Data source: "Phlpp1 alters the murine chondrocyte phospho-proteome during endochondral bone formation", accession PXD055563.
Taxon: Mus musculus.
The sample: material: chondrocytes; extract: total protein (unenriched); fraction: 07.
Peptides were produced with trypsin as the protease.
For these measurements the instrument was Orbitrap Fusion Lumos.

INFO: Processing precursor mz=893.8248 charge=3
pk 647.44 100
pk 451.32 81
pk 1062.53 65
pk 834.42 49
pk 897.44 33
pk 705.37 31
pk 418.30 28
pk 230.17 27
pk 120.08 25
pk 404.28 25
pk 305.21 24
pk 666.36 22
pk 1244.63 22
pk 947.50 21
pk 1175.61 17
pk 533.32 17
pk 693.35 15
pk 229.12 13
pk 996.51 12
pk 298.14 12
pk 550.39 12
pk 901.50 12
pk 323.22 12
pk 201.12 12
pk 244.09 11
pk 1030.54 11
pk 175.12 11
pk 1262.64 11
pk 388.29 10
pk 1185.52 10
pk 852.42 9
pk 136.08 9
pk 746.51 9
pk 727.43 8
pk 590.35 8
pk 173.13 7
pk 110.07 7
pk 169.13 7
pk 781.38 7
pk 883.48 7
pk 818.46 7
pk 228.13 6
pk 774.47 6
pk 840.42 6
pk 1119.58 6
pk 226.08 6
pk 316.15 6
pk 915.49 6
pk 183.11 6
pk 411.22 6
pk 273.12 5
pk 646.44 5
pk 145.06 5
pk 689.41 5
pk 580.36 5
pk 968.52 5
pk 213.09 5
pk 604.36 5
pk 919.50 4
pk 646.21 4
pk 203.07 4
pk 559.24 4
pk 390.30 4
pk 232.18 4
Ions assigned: 173.13 is int(LS-CO), 183.11 is int(LS-H2O), 201.12 is int(LS), 203.07 is int(SD), 226.08 is int(NE-H2O), 228.13 is int(LN), 229.12 is int(LD), 244.09 is int(NE), 298.14 is int(DLS-H2O), 305.21 is tag ion, 316.15 is int(DLS), 390.30 is a1, 418.30 is b1, 451.32 is y1, 533.32 is b2, 550.39 is y2, 590.35 is b3, 647.44 is y3, 705.37 is b4, 746.51 is y4, 834.42 is b5, 919.50 is a6, 947.50 is b6, 1062.53 is b7, 1175.61 is b8, 1244.63 is b9-H2O, 1262.64 is b9
Proposed peptide: [TMTpro]-LDGN[Deamidated]ELDLSLSDLNEVPVK[TMTpro]
Est. probability: 99%
Next best: nothing close
Source protein: Leucine-rich repeat-containing protein 59 (Lrrc59, Q922Q8)
Residues: 15-33
Taxon: Mus musculus
Neutral mass: 2678.453 Da
Residues whose order the peaks leave open: L10-E15